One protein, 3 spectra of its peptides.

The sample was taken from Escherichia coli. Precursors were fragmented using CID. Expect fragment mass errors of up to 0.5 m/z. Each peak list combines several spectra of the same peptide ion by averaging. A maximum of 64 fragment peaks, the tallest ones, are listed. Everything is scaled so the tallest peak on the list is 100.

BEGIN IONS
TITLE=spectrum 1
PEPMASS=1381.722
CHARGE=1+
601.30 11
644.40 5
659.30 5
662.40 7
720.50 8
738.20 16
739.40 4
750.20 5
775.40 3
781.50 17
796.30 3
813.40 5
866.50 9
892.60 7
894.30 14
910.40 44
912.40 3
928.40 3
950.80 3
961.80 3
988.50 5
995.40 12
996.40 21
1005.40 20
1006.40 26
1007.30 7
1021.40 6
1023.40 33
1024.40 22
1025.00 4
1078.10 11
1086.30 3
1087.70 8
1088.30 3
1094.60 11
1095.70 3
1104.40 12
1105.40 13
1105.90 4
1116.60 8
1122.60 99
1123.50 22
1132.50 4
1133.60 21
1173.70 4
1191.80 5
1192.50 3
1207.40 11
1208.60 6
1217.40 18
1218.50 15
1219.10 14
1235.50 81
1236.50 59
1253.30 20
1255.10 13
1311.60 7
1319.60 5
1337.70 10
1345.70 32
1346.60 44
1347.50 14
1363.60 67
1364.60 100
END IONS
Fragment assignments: 781.50 (y7); 996.40 (y9); 1133.60 (y10); 601.30 (b5); 738.20 (b6); 910.40 (b8); 1023.40 (b9); 1122.60 (b10); 1235.50 (b11); 1005.40 (b9-H2O); 1104.40 (b10-H2O); 1217.40 (b11-H2O); 995.40 (a9); 1094.60 (a10); 1363.60 (parent-H2O); 1364.60 (parent-NH3); 1024.40 (b9 13C); 1123.50 (b10 13C); 1218.50 (b11-H2O 13C); 1236.50 (b11 13C)
Call: TFHTNHGDIVIK
Reliability: 99%
Alternatives: none in contention

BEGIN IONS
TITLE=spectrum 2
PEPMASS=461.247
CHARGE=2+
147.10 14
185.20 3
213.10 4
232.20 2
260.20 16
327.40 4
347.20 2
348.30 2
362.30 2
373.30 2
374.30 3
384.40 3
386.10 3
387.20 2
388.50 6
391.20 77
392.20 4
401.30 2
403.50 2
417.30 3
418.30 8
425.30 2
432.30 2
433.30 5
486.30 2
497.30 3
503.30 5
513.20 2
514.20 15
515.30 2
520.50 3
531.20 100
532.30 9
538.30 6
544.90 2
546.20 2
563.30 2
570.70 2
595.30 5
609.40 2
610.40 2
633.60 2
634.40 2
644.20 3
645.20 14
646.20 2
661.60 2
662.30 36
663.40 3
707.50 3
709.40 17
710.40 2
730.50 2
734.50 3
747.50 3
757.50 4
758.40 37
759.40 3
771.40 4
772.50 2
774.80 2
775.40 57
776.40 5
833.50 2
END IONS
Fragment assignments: 147.10 (y1); 260.20 (y2); 391.20 (y3); 538.30 (y4); 595.30 (y5); 709.40 (y6); 213.10 (b2); 531.20 (b5); 662.30 (b6); 775.40 (b7); 513.20 (b5-H2O); 514.20 (b5-NH3); 645.20 (b6-NH3); 757.50 (b7-H2O); 758.40 (b7-NH3); 185.20 (a2); 503.30 (a5); 392.20 (y3 13C); 515.30 (b5-NH3 13C); 532.30 (b5 13C); 646.20 (b6-NH3 13C); 663.40 (b6 13C); 710.40 (y6 13C); 759.40 (b7-NH3 13C); 776.40 (b7 13C)
Call: VINGFMIQ
Reliability: 99%
Alternatives: none in contention

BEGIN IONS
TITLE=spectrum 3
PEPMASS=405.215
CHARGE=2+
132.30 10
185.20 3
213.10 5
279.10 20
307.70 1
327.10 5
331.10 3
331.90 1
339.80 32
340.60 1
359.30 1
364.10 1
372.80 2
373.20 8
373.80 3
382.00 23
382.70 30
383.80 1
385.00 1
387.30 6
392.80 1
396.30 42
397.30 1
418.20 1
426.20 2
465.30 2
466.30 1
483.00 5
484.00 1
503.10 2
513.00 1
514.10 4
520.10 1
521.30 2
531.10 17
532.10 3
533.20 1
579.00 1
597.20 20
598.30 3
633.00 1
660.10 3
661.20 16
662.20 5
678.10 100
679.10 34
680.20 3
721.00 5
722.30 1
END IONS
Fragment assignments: 132.30 (y1); 279.10 (y2); 426.20 (y3); 483.00 (y4); 597.20 (y5); 213.10 (b2); 327.10 (b3); 531.10 (b5); 678.10 (b6); 514.10 (b5-NH3); 660.10 (b6-H2O); 661.20 (b6-NH3); 185.20 (a2); 396.30 (parent-H2O²⁺); 484.00 (y4 13C); 532.10 (b5 13C); 598.30 (y5 13C); 662.20 (b6-NH3 13C); 679.10 (b6 13C)
Call: VINGFM(ox)I
Reliability: 99%
Alternatives: none in contention

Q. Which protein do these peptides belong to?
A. Peptidyl-prolyl cis-trans isomerase B (ppiB, P23869).

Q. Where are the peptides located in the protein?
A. TFHTNHGDIVIK (3-14), VINGFMI (44-50), VINGFMIQ (44-51).

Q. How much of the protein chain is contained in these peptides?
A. 20/164 residues (12%).